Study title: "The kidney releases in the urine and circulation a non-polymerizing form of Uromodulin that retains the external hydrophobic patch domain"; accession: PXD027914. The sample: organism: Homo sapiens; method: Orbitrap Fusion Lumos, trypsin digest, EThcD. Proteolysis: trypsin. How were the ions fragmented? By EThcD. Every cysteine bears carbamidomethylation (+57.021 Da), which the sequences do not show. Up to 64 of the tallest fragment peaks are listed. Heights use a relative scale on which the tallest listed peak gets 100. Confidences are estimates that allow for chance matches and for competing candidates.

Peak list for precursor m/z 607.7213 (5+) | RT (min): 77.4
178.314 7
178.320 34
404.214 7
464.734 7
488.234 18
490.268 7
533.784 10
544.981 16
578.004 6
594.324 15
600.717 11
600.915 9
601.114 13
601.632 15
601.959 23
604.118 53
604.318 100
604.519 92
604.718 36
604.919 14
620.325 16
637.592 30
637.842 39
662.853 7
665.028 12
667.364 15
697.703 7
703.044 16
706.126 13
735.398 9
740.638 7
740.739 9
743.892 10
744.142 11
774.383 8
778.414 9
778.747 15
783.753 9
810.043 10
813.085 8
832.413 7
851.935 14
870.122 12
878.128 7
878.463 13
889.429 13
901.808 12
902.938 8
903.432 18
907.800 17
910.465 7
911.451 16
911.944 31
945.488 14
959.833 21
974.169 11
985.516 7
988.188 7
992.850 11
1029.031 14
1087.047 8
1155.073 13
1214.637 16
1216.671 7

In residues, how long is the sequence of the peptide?
Length: 28 residues.

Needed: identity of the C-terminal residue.
That is arginine (R).

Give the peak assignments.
{"544.981": "y15+++", "578.004": "y16+++", "665.028": "y18+++", "703.044": "y19+++", "740.739": "y20+++", "783.753": "y21+++", "490.268": "z8++", "533.784": "z9++", "667.364": "z12++", "697.703": "z19+++", "735.398": "z20+++", "778.414": "z21+++", "878.128": "z24+++", "901.808": "z25+++", "488.234": "b5", "404.214": "c4", "945.488": "c9", "1155.073": "c22++", "813.085": "c23+++", "907.800": "c26+++", "959.833": "c27+++", "604.118": "parent-H2O^5", "604.318": "parent-NH3^5", "604.519": "parent-NH3^5 iso1", "604.718": "parent-NH3^5 iso2", "604.919": "parent-NH3^5 iso3", "778.747": "z21+++ iso1", "878.463": "z24+++ iso1"}

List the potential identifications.
VDTATPTELNCTVIIGGPLSDHKGINRR
Conf.: high

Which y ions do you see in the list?
y15, y16, y18, y19, y20 and y21.

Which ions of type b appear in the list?
b5.